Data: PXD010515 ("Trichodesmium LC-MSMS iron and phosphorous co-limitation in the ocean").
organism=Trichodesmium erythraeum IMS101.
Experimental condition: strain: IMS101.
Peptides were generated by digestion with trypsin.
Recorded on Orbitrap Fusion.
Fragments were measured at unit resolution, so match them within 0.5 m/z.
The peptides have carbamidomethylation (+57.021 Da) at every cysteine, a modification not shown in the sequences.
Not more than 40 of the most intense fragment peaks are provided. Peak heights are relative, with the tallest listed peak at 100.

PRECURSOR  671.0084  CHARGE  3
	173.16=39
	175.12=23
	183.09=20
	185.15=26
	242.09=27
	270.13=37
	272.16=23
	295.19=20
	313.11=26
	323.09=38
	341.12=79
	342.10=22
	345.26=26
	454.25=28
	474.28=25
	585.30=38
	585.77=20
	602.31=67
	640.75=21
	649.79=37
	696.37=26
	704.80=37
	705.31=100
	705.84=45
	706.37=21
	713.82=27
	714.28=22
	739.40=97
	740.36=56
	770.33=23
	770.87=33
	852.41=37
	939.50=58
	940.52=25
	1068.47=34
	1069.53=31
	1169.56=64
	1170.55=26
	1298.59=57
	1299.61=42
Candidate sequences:
1. EASALLQETESLHQEVAR | 99%
PTMs: none
Backbone bonds with an ion: 12 of 17
From protein: Endonuclease MutS2 (mutS2, Q10ZB7)
Residues the ladder does not order: E1-L5, V16-A17
Peak annotations:
	173.16=39 <a2+ or y3++>
	175.12=23 <y1+>
	183.09=20 <b2-H2O+>
	185.15=26 <?>
	242.09=27 <?>
	270.13=37 <b3-H2O+>
	272.16=23 <?>
	295.19=20 <?>
	313.11=26 <?>
	323.09=38 <?>
	341.12=79 <b4-H2O+>
	342.10=22 <?>
	345.26=26 <y3+>
	454.25=28 <b5-H2O+>
	474.28=25 <y4+>
	585.30=38 <?>
	585.77=20 <y10++>
	602.31=67 <y5+>
	640.75=21 <y11-H2O++>
	649.79=37 <y11++>
	696.37=26 <b7-NH3+ or b13-H2O++>
	704.80=37 <?>
	705.31=100 <b13++>
	705.84=45 <?>
	706.37=21 <?>
	713.82=27 <y12++>
	714.28=22 <?>
	739.40=97 <y6+>
	740.36=56 <y6+ iso1>
	770.33=23 <?>
	770.87=33 <y13++>
	852.41=37 <y7+>
	939.50=58 <y8+>
	940.52=25 <y8+ iso1>
	1068.47=34 <y9+>
	1069.53=31 <?>
	1169.56=64 <y10+>
	1170.55=26 <y10+ iso1>
	1298.59=57 <y11+>
	1299.61=42 <y11+ iso1>